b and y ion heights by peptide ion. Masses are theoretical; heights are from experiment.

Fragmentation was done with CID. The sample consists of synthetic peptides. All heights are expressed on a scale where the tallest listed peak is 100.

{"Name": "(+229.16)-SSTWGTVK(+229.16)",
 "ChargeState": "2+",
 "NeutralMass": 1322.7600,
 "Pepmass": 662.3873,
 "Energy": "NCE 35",
 "mz": [633.413, 376.276, 819.493, 505.282, 849.430, 920.540, 691.361, 948.499, 475.344, 1007.572, 576.392, 748.383, 404.234, 317.202, 460.774, 504.290, 410.250],
 "intensity": [100, 74, 42, 37, 32, 31, 28, 28, 27, 26, 20, 18, 16, 15, 8, 7, 2],
 "ion": ["y4", "y1", "y5", "b3", "b6", "y6", "b4", "b7", "y2", "y7", "y3", "b5", "b2", "b1", "y6++", "y7++", "y5++"]}

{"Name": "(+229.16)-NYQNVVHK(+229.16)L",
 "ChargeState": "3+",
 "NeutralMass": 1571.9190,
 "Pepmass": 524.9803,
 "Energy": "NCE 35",
 "mz": [626.419, 489.360, 313.713, 749.378, 848.446, 725.487, 947.515, 542.790, 363.247, 507.276, 635.335, 344.213, 469.803, 412.781, 533.832, 615.364, 824.556],
 "intensity": [100, 58, 52, 52, 38, 35, 32, 23, 18, 13, 13, 7, 5, 3, 2, 2, 2],
 "ion": ["y3", "y2", "y3++", "b4", "b5", "y4", "b6", "b7++", "y4++", "b2", "b3", "b1", "y6++", "y5++", "y7++", "y8++", "y5"]}

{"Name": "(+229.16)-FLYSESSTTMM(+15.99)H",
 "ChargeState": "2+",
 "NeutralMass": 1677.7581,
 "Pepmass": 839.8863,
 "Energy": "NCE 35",
 "mz": [1523.696, 869.461, 1376.661, 1245.620, 653.386, 1144.572, 956.493, 1043.525, 490.323, 810.312, 303.112, 1026.387, 535.200, 513.697, 377.239, 1189.450, 740.418, 723.280, 1302.534, 434.153, 636.248, 939.355, 470.181],
 "intensity": [100, 73, 53, 51, 46, 43, 42, 39, 32, 28, 25, 22, 21, 20, 19, 19, 18, 16, 15, 14, 14, 4, 3],
 "ion": ["b11", "b5", "b10", "b9", "b3", "b8", "b6", "b7", "b2", "y7", "y2", "y9", "y4", "y9++", "b1", "y10", "b4", "y6", "y11", "y3", "y5", "y8", "y8++"]}

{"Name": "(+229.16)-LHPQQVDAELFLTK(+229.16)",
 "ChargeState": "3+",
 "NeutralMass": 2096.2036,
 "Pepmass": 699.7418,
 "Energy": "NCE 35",
 "mz": [754.409, 810.951, 680.875, 861.475, 477.323, 624.333, 590.407, 737.476, 376.276, 524.293, 850.560, 480.313, 559.811, 809.456, 466.779, 417.245, 979.603, 833.483, 932.552, 1050.640, 343.254, 525.823, 705.424, 1047.578, 1165.667, 1247.658],
 "intensity": [100, 78, 53, 53, 52, 44, 35, 33, 28, 12, 9, 8, 7, 7, 5, 4, 3, 2, 2, 2, 1, 1, 1, 1, 1, 1],
 "ion": ["b11++", "b12++", "b10++", "b13++", "y2", "b9++", "y3", "y4", "y1", "b7++", "y5", "b2", "b8++", "y12++", "b6++", "b5++", "y6", "b5", "b6", "y7", "b1", "y7++", "b4", "b7", "y8", "b9"]}

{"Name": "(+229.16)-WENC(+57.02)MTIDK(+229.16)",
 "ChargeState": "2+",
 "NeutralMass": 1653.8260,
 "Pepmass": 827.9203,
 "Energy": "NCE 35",
 "mz": [1279.565, 376.276, 819.366, 1110.548, 545.292, 1239.591, 491.303, 705.434, 416.250, 1051.454, 659.335, 996.506, 950.406, 1164.538, 604.387, 836.475],
 "intensity": [100, 93, 38, 33, 25, 22, 19, 19, 17, 17, 15, 14, 13, 13, 12, 8],
 "ion": ["b8", "y1", "b4", "y7", "b2", "y8", "y2", "y4", "b1", "b6", "b3", "y6", "b5", "b7", "y3", "y5"]}

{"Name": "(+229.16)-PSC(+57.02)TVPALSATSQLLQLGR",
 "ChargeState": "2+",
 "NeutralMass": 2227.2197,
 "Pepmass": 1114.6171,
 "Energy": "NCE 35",
 "mz": [1454.833, 774.402, 675.333, 1086.627, 1173.659, 1055.576, 699.451, 1553.901, 574.286, 942.492, 871.455, 914.542, 1286.743, 1654.949, 1015.589, 1357.780, 1142.608, 414.255, 473.283, 586.367, 827.510, 1213.645, 1314.693, 1529.783, 1642.867, 1755.951, 1814.979, 1884.010, 727.920, 1401.724, 1902.011],
 "intensity": [100, 41, 27, 16, 15, 14, 11, 11, 10, 10, 7, 7, 7, 7, 5, 5, 4, 3, 3, 3, 3, 3, 3, 3, 3, 3, 3, 3, 1, 1, 1],
 "ion": ["y14", "b5", "b4", "y10", "y11", "b8", "y6", "y15", "b3", "b7", "b6", "y8", "y12", "y16", "y9", "y13", "b9", "b2", "y4", "y5", "y7", "b10", "b11", "b13", "b14", "b15", "y17", "b16", "y14++", "b12", "y18"]}

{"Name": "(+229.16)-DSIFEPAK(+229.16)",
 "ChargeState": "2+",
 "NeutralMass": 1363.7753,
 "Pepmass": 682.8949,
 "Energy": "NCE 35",
 "mz": [544.366, 821.424, 820.477, 545.313, 1020.593, 692.382, 376.276, 432.229, 345.197, 673.408, 933.561, 989.514, 447.313, 918.477],
 "intensity": [100, 89, 43, 38, 24, 20, 19, 18, 16, 13, 10, 8, 3, 3],
 "ion": ["y3", "b5", "y5", "b3", "y7", "b4", "y1", "b2", "b1", "y4", "y6", "b7", "y2", "b6"]}

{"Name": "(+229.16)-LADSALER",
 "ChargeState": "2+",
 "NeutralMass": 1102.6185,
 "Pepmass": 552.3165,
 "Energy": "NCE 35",
 "mz": [575.315, 529.318, 929.514, 687.387, 800.472, 761.379, 175.119, 343.254, 414.291, 690.342, 616.350, 304.162, 417.246],
 "intensity": [100, 96, 30, 23, 21, 17, 12, 11, 7, 6, 5, 1, 1],
 "ion": ["y5", "b3", "b7", "b5", "b6", "y7", "y1", "b1", "b2", "y6", "b4", "y2", "y3"]}

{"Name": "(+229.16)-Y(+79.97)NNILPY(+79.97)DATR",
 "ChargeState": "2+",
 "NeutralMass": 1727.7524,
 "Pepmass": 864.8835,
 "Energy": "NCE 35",
 "mz": [802.313, 927.454, 814.370, 915.397, 1382.563, 347.204, 701.286, 1028.481, 473.200, 587.243, 705.260, 462.231, 1256.567, 1267.536, 1142.524, 1453.600, 1554.648, 276.167, 1024.507],
 "intensity": [100, 91, 46, 33, 15, 14, 11, 8, 7, 6, 5, 4, 4, 4, 3, 3, 2, 1, 1],
 "ion": ["y6", "b5", "b4", "y7", "b8", "y3", "b3", "y8", "b1", "b2", "y5", "y4", "y10", "b7", "y9", "b9", "b10", "y2", "b6"]}

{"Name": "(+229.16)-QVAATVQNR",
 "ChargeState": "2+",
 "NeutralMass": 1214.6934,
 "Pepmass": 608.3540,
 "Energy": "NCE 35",
 "mz": [858.479, 759.411, 358.229, 457.297, 528.334, 700.419, 1041.589, 688.374, 799.488, 927.546, 429.743, 617.337, 175.119, 516.289, 417.220, 289.162, 344.690, 309.172, 380.209],
 "intensity": [100, 93, 76, 59, 50, 41, 37, 35, 30, 30, 17, 17, 11, 11, 9, 7, 4, 2, 2],
 "ion": ["y8", "y7", "b1", "b2", "b3", "b5", "b8", "y6", "b6", "b7", "y8++", "y5", "y1", "y4", "y3", "y2", "y6++", "y5++", "y7++"]}

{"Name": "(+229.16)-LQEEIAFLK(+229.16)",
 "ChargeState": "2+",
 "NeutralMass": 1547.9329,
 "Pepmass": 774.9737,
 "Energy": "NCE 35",
 "mz": [729.398, 707.465, 913.519, 636.428, 376.276, 842.482, 489.360, 820.549, 600.355, 1060.588, 949.592, 1206.693, 1078.635, 343.254, 1173.672, 471.313],
 "intensity": [100, 87, 80, 74, 72, 67, 64, 64, 63, 60, 58, 47, 44, 42, 40, 35],
 "ion": ["b4", "y4", "b6", "y3", "y1", "b5", "y2", "y5", "b3", "b7", "y6", "y8", "y7", "b1", "b8", "b2"]}

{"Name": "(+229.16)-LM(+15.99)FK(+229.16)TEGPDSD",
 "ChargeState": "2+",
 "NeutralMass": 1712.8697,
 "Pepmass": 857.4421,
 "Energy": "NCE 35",
 "mz": [747.407, 612.857, 790.923, 641.367, 1224.595, 343.254, 490.178, 1077.526, 1371.630, 1493.807, 994.616, 433.157, 548.335, 637.358, 689.894, 720.268, 1095.664, 619.221],
 "intensity": [100, 20, 12, 7, 7, 5, 5, 4, 4, 4, 3, 2, 2, 2, 2, 2, 2, 1],
 "ion": ["b9++", "b6++", "b10++", "b7++", "y9", "b1", "y5", "y8", "y10", "b9", "b4", "y4", "b5++", "b3", "b8++", "y7", "b5", "y6"]}

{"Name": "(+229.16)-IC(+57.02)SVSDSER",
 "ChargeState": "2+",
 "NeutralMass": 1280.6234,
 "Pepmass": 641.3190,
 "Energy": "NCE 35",
 "mz": [891.444, 593.253, 391.194, 939.384, 689.385, 1107.519, 343.254, 590.317, 776.417, 503.285, 779.353, 978.476, 692.321, 506.221, 304.162],
 "intensity": [100, 88, 77, 25, 17, 17, 12, 10, 9, 8, 7, 7, 5, 2, 1],
 "ion": ["b6", "y5", "y3", "y8", "b4", "b8", "b1", "b3", "b5", "b2", "y7", "b7", "y6", "y4", "y2"]}